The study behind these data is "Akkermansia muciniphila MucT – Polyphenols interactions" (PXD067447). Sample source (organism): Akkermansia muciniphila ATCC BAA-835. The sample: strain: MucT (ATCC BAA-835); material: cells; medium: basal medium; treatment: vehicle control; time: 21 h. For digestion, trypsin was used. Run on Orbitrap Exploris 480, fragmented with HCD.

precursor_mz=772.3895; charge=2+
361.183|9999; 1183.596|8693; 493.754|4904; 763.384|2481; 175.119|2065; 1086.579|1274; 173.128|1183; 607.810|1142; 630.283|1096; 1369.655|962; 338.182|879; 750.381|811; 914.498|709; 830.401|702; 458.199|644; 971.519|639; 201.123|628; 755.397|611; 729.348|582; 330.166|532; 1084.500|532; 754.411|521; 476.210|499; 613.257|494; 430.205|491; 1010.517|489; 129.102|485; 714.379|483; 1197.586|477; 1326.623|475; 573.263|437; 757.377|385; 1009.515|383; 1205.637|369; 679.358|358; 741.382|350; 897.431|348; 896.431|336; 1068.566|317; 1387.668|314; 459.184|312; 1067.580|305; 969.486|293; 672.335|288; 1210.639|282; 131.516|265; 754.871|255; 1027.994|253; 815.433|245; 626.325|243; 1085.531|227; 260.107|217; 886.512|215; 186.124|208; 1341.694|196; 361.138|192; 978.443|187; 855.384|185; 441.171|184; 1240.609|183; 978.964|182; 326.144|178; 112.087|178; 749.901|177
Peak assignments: 175.119 (y1 +R); 361.183 (y3 +GE); 476.210 (y4 +N[Deamidated]); 573.263 (y5 +P); 630.283 (y6 +G); 729.348 (y7 +V); 830.401 (y8 +T); 493.754 (y9++ +R); 607.810 (y11++ +LD); 672.335 (y12++ +E); 201.123 (b2 +SI); 330.166 (b3 +E); 714.379 (b6 +LDR); 815.433 (b7 +T); 914.498 (b8 +V); 971.519 (b9 +G); 1068.566 (b10 +P); 1183.596 (b11 +N[Deamidated]); 1240.609 (b12 +G); 1369.655 (b13 +E); 458.199 (y4-H2O); 459.184 (y4-NH3); 613.257 (y6-NH3); 969.486 (y9-NH3); 1084.500 (y10-NH3); 1197.586 (y11-NH3); 1326.623 (y12-NH3); 173.128 (a2); 763.384 (prec-H2O++); 112.087 (immonium R-NH3)
Proposed peptide: SIELDRTVGPN[Deamidated]GER
Conf.: very strong, 99%
PTMs: deamidation on N11; Chemical formula: C63H106N20O25; Precursor mass error: +0.4 ppm; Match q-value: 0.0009; Taxon: Akkermansia muciniphila; Precursor neutral mass: 1542.764 Da; Order not shown by the fragments: S1-I2, L4-D5